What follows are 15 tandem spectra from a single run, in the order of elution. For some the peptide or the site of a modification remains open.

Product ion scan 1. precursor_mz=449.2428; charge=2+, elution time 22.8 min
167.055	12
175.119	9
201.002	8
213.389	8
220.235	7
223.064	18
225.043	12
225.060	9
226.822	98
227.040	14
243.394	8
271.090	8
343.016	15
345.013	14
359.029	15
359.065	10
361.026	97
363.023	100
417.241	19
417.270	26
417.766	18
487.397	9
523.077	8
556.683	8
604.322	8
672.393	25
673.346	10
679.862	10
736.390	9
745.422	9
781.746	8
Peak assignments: no assignments
Best hit: unidentified

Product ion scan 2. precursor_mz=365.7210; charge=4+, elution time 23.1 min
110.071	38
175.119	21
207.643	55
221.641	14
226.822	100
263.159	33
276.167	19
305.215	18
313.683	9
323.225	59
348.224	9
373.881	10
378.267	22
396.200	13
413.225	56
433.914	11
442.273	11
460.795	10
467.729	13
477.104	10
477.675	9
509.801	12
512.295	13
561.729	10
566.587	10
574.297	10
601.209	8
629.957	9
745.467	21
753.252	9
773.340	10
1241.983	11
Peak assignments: no assignments
Best hit: no confident match

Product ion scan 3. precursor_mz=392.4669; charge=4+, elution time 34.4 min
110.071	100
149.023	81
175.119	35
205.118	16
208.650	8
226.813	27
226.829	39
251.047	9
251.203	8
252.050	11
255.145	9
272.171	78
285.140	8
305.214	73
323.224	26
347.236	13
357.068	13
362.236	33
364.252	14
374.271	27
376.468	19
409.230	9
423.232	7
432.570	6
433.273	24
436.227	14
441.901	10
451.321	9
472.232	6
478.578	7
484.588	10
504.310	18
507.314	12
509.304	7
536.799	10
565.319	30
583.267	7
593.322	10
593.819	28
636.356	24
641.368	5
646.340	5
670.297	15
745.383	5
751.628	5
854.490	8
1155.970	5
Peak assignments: no assignments
Best hit: no confident match

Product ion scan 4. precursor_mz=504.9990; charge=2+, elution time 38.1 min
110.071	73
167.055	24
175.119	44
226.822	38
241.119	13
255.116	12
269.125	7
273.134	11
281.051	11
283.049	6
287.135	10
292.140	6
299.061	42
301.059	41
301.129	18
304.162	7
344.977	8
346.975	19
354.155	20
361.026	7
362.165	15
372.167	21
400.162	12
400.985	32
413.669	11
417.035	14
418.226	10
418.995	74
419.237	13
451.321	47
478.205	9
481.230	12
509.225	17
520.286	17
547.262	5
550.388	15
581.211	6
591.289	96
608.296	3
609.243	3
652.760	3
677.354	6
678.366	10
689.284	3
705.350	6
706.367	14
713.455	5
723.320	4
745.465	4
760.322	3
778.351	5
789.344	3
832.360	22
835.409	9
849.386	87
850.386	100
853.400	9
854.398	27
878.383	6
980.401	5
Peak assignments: no assignments
Best hit: unidentified

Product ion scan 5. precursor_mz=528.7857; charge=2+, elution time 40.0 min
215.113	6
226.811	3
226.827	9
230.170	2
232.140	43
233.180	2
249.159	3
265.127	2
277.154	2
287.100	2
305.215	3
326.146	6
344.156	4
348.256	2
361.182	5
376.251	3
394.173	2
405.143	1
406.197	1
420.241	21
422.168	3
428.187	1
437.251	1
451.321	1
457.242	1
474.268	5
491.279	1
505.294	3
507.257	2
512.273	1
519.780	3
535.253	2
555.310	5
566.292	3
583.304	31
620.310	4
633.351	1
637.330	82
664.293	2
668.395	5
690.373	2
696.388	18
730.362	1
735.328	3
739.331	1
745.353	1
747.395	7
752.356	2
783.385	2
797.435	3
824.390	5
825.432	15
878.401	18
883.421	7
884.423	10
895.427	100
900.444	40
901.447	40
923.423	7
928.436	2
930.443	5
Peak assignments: no assignments
Best hit: none found

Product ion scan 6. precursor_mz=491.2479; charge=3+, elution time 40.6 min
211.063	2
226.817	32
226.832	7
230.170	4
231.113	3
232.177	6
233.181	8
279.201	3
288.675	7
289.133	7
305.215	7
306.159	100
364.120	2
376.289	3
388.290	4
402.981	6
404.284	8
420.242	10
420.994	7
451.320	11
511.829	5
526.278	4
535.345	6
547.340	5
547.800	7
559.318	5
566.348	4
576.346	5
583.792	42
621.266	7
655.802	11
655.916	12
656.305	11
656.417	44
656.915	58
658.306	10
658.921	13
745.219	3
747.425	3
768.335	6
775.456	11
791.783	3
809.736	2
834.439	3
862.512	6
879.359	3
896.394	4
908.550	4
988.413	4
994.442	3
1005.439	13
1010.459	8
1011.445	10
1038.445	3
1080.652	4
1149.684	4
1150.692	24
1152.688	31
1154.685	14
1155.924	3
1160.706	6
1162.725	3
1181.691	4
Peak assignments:
306.159	y(2) +MR
621.266	y(5) +EAD
768.335	y(6) +F
896.394	y(7) +Q
576.346	b(2) +(+304.21)-RD
288.675	b(2)²⁺
526.278	b(6)²⁺
583.792	b(7)²⁺ +D
289.133	y(2)-NH3
879.359	y(7)-NH3
559.318	b(2)-NH3
834.439	b(4)-NH3
305.215	whole tag
Best hit: (+304.21)-RDQFEADMR
Estimated confidence: 75%
Alternative assignments: another sequence or form, probability 25%

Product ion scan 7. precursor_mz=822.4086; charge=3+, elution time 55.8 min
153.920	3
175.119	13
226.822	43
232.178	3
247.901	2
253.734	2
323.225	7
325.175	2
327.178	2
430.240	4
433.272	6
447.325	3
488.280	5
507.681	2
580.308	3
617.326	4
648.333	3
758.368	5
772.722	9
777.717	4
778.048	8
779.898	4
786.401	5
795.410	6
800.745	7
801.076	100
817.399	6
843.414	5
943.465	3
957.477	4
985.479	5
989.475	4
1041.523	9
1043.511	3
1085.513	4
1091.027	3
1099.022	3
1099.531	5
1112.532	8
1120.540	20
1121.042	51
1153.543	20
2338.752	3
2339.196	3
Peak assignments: no assignments
Best hit: unassigned

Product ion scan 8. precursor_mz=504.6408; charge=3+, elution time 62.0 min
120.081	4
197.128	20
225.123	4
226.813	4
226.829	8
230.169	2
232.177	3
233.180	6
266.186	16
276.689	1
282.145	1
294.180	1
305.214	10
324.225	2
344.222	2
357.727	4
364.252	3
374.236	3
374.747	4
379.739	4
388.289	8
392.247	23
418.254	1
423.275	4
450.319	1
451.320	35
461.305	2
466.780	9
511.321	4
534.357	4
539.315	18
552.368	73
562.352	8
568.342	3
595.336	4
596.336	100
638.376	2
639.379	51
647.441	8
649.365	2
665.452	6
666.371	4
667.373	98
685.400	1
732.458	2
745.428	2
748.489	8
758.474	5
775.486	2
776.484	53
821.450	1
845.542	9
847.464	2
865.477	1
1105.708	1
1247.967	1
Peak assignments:
451.320	y(1) +K(+304.21)
552.368	y(2) +T
276.689	y(2)²⁺
665.452	y(3) +L
847.464	b(4)
534.357	y(2)-H2O
647.441	y(3)-H2O
324.225	y(3)-H2O²⁺
305.214	whole tag
Best hit: (+304.21)-WENILTK(+304.21)
Estimated confidence: 60%
Alternative assignments: another sequence or form, probability 40%

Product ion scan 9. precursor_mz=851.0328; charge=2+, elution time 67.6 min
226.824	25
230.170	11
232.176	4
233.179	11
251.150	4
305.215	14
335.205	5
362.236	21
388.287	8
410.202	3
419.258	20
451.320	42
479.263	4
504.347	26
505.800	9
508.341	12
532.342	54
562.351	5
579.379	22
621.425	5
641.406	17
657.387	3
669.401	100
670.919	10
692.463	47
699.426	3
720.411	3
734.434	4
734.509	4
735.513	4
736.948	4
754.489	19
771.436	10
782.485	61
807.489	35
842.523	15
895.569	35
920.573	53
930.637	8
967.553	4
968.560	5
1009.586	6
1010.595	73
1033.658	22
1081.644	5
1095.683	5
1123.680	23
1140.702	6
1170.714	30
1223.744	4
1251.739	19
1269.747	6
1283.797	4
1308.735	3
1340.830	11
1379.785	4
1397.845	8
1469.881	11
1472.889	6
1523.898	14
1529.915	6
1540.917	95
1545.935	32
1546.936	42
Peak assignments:
451.320	y(1) +K(+304.21)
508.341	y(2) +G
621.425	y(3) +L
734.509	y(4) +L
930.637	y(6) +PV
362.236	b(1) +(+304.21)-G
657.387	b(4) +PPT
771.436	b(5) +N
967.553	b(7) +PV
842.523	precursor-NH3²⁺
305.215	whole tag
Best hit: (+304.21)-GPPTNPVLLGK(+304.21)
Estimated confidence: 85%
Alternative assignments: another sequence or form, probability 15%
Chemical formula: C66[13C]14H135N15[15N]4O20; Monoisotopic mass: 1700.0482 Da; Mass error: +1.7 ppm; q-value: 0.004; Species: Bdellovibrio bacteriovorus
Probably co-isolated: (+304.21)-GGIHIIDLQK(+304.21), charge 2, m/z 851.53; its peaks: b(2) 419.258, b(3) 532.342, y(2) 579.379, b(4) 669.401, y(3) 692.463, b(5) 782.485, y(4) 807.489, b(6) 895.569, y(5) 920.573, b(7) 1010.595, y(6) 1033.658, b(8) 1123.680, y(7) 1170.714, b(9) 1251.739, y(8) 1283.797, y(9) 1340.830

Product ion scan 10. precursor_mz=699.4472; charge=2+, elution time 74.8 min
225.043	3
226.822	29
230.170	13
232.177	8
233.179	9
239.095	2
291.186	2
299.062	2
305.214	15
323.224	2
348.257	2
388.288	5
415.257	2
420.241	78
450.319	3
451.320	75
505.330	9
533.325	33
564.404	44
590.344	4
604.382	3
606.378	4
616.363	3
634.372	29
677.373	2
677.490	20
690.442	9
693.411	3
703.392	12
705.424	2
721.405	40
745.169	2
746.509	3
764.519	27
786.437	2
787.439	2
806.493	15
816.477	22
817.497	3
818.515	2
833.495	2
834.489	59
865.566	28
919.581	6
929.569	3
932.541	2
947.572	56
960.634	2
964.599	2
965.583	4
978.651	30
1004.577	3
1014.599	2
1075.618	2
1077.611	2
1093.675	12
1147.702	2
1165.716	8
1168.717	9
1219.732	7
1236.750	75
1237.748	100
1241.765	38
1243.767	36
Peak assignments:
451.320	y(1) +K(+304.21)
564.404	y(2) +I
677.490	y(3) +L
764.519	y(4) +S
865.566	y(5) +T
978.651	y(6) +I
420.241	b(1) +(+304.21)-D
533.325	b(2) +I
634.372	b(3) +T
721.405	b(4) +S
834.489	b(5) +L
947.572	b(6) +I
746.509	y(4)-H2O
960.634	y(6)-H2O
616.363	b(3)-H2O
703.392	b(4)-H2O
816.477	b(5)-H2O
929.569	b(6)-H2O
505.330	a(2)
606.378	a(3)
693.411	a(4)
806.493	a(5)
919.581	a(6)
690.442	precursor-H2O²⁺
415.257	int. ITSL
305.214	whole tag
Best hit: (+304.21)-DITSLIK(+304.21)
Estimated confidence: 95%
Chemical formula: C51[13C]14H114N10[15N]4O18; Monoisotopic mass: 1396.8787 Da; Mass error: +0.8 ppm; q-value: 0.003; Species: Bdellovibrio bacteriovorus

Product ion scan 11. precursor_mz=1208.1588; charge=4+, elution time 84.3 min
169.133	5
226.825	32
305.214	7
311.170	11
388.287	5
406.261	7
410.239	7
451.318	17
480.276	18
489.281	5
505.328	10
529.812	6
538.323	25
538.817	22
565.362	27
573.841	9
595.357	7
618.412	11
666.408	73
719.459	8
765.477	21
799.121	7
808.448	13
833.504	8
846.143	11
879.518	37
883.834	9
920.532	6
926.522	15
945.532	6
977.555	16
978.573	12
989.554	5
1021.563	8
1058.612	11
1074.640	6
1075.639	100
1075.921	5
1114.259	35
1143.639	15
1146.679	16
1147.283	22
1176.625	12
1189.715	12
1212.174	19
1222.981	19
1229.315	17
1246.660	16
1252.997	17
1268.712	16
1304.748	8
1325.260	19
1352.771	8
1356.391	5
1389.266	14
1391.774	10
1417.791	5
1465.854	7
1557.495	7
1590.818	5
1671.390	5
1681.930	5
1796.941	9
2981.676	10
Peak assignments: no assignments
Best hit: unassigned

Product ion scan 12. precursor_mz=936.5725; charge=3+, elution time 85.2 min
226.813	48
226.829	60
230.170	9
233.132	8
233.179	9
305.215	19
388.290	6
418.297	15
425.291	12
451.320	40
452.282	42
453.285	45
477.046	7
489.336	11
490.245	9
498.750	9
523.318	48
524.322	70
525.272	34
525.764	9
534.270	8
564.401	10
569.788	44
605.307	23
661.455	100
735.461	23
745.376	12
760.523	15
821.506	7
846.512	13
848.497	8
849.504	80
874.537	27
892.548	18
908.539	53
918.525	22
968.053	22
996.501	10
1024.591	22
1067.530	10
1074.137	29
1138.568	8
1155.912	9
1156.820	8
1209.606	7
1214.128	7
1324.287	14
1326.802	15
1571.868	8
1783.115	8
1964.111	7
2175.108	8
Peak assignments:
451.320	y(1) +K(+304.21)
564.401	y(2) +L
661.455	y(3) +P
760.523	y(4) +V
418.297	b(1) +(+304.21)-L
489.336	b(2) +A
846.512	b(10)²⁺
968.053	b(12)²⁺ +EN
1024.591	b(13)²⁺ +L
1074.137	b(14)²⁺ +V
305.215	whole tag
Best hit: (+304.21)-LALTNLEAK(+304.21)EENLVPLK(+304.21)
Estimated confidence: 95%
Chemical formula: C109[13C]21H222N24[15N]6O36; Monoisotopic mass: 2806.6990 Da; Mass error: -1.2 ppm; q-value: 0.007; Species: Bdellovibrio bacteriovorus

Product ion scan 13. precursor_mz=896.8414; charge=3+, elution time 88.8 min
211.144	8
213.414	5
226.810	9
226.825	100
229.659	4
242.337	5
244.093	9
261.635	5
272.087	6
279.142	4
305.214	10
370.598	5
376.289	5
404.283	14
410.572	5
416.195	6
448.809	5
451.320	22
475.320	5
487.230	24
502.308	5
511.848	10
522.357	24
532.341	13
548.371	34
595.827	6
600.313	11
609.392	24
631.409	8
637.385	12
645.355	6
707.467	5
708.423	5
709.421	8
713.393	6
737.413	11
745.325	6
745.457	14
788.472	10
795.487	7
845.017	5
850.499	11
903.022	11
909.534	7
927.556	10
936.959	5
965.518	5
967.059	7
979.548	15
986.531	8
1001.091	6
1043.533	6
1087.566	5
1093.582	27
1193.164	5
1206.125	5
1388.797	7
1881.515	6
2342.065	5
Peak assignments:
451.320	y(1) +K(+304.21)
522.357	y(2) +A
609.392	y(3) +S
795.487	y(5) +SV
737.413	b(4)
850.499	b(5) +I
979.548	b(6) +E
1093.582	b(7) +N
1388.797	b(10) +PVV
709.421	a(4)
305.214	whole tag
Best hit: (+304.21)-LDGFIENPVVLQYTSVSAK(+304.21)
Estimated confidence: 99%
Chemical formula: C111[13C]14H200N24[15N]4O36; Monoisotopic mass: 2687.5031 Da; Mass error: -0.3 ppm; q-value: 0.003; Species: Bdellovibrio bacteriovorus

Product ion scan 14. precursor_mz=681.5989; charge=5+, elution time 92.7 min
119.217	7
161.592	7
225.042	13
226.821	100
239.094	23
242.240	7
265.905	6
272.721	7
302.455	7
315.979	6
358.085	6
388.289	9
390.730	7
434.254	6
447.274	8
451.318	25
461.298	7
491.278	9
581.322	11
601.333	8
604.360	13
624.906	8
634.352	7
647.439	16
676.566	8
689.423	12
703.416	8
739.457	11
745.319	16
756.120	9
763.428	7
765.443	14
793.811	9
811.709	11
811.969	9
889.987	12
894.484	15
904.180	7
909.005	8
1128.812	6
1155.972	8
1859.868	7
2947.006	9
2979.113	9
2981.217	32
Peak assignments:
451.318	y(1) +K(+304.21)
689.423	y(6)²⁺
756.120	y(11)³⁺
793.811	y(12)³⁺ +I
904.180	y(15)³⁺ +AEM
434.254	b(1) +(+304.21)-E
581.322	b(2) +F
765.443	b(4) +LA
894.484	b(5) +E
909.005	y(10)-NH3²⁺
Best hit: (+304.21)-EFLAEMIK(+304.21)DELVEIK(+304.21)DHK(+304.21)
Estimated confidence: 99%
Chemical formula: C130[13C]28H259N27[15N]8O43S; Monoisotopic mass: 3402.9579 Da; Mass error: +0.1 ppm; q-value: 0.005; Species: Bdellovibrio bacteriovorus

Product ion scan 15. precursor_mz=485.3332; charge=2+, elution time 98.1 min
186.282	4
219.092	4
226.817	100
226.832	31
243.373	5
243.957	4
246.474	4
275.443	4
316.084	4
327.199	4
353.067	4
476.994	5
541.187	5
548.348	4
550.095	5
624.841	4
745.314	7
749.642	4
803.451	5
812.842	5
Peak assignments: no assignments
Best hit: no reliable match

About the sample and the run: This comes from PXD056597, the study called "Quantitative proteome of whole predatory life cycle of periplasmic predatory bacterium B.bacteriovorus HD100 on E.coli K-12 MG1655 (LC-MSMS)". This sample is of Bdellovibrio bacteriovorus HD100 origin. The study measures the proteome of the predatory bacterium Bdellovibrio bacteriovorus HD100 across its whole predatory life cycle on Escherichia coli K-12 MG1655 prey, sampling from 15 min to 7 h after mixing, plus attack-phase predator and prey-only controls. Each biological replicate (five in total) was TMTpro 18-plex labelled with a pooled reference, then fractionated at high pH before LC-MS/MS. The proteins underwent trypsin digestion. Source instrument: Orbitrap Fusion Lumos.